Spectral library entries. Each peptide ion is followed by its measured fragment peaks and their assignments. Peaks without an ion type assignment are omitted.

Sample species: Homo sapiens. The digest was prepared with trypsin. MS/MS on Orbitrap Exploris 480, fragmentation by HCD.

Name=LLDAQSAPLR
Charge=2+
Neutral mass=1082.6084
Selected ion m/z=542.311
M/Z, rel. int., assignment
175.119, 50, y1
187.071, 57, internal DA
199.180, 624, a2
227.175, 143, b2
229.118, 83, internal LD
300.155, 71, internal LDA
342.203, 157, b3
362.709, 44, y7-H2O^2
385.256, 130, y3
456.294, 96, y4
671.383, 247, y6
742.421, 245, y7
857.447, 999, y8
970.531, 81, y9
//
Posterior probability: 0.99